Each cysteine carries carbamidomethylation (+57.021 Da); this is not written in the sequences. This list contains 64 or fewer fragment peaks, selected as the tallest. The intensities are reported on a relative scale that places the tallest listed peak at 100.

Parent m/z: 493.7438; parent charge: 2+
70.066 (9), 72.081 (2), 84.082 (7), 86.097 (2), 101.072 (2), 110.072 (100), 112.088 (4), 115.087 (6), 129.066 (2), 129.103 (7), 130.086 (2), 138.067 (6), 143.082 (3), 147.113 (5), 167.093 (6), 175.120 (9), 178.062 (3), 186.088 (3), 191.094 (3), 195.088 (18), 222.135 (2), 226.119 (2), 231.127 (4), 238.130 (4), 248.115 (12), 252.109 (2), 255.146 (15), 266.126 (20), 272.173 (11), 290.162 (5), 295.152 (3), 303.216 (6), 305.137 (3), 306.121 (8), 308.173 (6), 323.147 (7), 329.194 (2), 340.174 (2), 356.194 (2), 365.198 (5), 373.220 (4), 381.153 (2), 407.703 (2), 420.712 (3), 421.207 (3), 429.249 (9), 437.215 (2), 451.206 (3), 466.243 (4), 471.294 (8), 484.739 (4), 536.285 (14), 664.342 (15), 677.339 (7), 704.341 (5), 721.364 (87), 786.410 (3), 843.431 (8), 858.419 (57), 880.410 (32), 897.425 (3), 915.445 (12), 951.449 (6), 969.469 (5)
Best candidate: AGHGQYTPR
Confidence: 99%
Formula: C42H63N15O13 | Calculated mass: 985.4730 Da | Precursor mass error: +0.1 ppm | Intensity explained: 70% | Backbone bonds with an ion: 8 of 8
Explained peaks: 70.066 [immonium P] | 101.072 [a2] | 110.072 [immonium H] | 112.088 [immonium R-17] | 129.066 [b2] | 167.093 [int(GH-28)] | 175.120 [y1] | 186.088 [int(GQ)] | 195.088 [int(GH)] | 238.130 [a3] | 248.115 [b3-18] | 252.109 [int(GHG)] | 255.146 [y2-17] | 266.126 [b3] | 272.173 [y2] | 295.152 [a4] | 305.137 [b4-18] | 323.147 [b4] | 356.194 [y3-17] | 373.220 [y3] | 420.712 [y7-18^2] | 451.206 [b5] | 484.739 [prec-18^2] | 536.285 [y4] | 664.342 [y5] | 704.341 [y6-17] | 721.364 [y6] | 858.419 [y7] | 915.445 [y8]

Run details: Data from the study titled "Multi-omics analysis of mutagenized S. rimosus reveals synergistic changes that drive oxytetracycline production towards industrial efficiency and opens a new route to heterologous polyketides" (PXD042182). Species sampled: Streptomyces rimosus subsp. rimosus. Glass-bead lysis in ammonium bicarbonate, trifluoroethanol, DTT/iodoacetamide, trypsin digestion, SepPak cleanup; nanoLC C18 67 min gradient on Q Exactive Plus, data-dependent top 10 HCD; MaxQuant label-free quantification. Recorded for this sample: material: cells. Proteolytic enzyme: trypsin. These are deconvoluted peaks, so an ion of higher charge, the precursor included, can appear at its 1+ m/z.